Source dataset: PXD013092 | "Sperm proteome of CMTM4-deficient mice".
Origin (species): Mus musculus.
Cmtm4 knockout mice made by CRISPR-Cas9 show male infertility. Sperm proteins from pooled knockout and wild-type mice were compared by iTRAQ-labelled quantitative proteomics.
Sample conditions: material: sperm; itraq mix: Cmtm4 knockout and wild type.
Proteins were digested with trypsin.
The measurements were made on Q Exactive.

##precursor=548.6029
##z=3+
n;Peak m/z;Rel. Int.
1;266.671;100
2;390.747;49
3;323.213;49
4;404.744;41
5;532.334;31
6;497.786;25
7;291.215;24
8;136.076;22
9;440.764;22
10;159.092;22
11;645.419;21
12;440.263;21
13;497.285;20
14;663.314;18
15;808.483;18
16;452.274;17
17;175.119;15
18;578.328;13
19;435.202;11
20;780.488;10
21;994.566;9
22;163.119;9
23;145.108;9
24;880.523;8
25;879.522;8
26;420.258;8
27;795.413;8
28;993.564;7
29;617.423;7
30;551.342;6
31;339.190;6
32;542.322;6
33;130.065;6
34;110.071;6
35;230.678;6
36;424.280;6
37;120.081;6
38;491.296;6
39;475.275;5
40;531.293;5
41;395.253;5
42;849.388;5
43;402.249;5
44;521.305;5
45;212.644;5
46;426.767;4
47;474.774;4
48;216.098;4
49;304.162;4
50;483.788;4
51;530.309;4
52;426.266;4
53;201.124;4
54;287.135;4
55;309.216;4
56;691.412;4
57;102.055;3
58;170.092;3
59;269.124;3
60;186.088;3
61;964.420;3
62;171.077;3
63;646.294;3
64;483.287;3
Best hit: [iTRAQ4plex]-HGIVEDWDLMER
Match confidence: 99%
Next best: none in contention
Elemental formula: C69[13C]3H110N19[15N]O22S
Calculated monoisotopic mass: 1642.7895 Da
Share of listed intensity explained: 18%
Backbone bonds with an ion: 9 of 11
Precursor neutral mass: 1642.787 Da
Residues whose order the peaks leave open: H1-G2, D8-L9
Interpreted peaks:
Imm-E	102.055
Imm-H	110.071
tag ion	145.108
Imm-W	159.092
y1	175.119
y2-NH3	287.135
y2	304.162
b2	339.190
a3	424.280
y3	435.202
b3	452.274
b4	551.342
y5	663.314
b6	795.413
y6	849.388
y7	964.420